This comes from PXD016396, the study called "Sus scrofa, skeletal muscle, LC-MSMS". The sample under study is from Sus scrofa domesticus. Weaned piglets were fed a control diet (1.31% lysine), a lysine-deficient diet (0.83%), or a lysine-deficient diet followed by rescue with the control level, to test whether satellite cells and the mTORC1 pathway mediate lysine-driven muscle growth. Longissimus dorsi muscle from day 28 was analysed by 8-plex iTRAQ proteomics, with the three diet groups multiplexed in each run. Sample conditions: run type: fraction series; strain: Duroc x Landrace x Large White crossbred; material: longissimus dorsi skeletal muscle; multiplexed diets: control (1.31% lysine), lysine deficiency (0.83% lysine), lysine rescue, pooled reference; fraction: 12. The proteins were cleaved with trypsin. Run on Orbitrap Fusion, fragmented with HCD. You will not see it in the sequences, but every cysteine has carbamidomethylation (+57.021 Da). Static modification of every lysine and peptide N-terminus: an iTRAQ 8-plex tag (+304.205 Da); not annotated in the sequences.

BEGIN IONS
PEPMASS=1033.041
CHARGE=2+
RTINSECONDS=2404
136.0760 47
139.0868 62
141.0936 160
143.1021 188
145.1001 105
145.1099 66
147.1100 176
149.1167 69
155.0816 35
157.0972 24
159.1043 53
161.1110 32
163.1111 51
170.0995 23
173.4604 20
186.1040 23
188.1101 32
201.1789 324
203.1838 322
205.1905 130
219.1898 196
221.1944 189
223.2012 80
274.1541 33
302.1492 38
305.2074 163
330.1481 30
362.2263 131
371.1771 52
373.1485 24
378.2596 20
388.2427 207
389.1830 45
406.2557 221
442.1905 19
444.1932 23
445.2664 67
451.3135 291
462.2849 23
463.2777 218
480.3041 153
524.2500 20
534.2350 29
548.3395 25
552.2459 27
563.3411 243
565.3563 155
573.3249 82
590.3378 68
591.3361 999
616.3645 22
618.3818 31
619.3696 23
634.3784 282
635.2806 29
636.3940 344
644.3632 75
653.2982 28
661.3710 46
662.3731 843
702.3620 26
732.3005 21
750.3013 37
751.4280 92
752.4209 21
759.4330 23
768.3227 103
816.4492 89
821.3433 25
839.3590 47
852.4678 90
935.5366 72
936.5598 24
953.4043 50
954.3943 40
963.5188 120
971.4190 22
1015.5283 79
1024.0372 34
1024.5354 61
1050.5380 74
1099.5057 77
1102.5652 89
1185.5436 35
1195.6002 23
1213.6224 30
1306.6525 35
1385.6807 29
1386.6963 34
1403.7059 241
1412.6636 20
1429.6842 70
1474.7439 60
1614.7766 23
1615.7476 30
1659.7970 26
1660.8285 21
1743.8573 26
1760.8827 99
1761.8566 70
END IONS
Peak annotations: 451.3135 (y1+), 565.3563 (y2+), 636.3940 (y3+), 751.4280 (y4+), 852.4678 (y5+), 1015.5283 (y6+), 1102.5652 (y7+), 1306.6525 (y9+), 1403.7059 (y10+), 702.3620 (y10++), 1474.7439 (y11+), 1659.7970 (y13+), 406.2557 (b1+), 463.2777 (b2+), 591.3361 (b3+), 662.3731 (b4+), 759.4330 (b5+), 816.4492 (b6+), 963.5188 (b7+), 1050.5380 (b8+), 1213.6224 (b9+), 1429.6842 (b11+), 1614.7766 (b13+), 548.3395 (y2-NH3+), 618.3818 (y3-H2O+), 619.3696 (y3-NH3+), 1385.6807 (y10-H2O+), 1386.6963 (y10-NH3+), 445.2664 (b2-H2O+), 573.3249 (b3-H2O+), 644.3632 (b4-H2O+), 1195.6002 (b9-H2O+), 1412.6636 (b11-NH3+), 378.2596 (a1+), 563.3411 (a3+), 634.3784 (a4+), 1024.0372 (parent-H2O++), 1024.5354 (parent-NH3++), 155.0816 (int. PG), 302.1492 (int. PGF), 389.1830 (int. PGFS), 552.2459 (int. PGFSY), 136.0760 (immonium Y)
Peptide call: TGQAPGFSYTDANK (0.99)
Molecular formula: C77[13C]14H141N23[15N]2O29 | Theoretical neutral mass: 2064.0737 Da | Matched intensity: 56% | Cleavages seen: 13 of 13 | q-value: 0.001 | Measured neutral mass: 2064.067 Da | Residues whose order the peaks leave open: none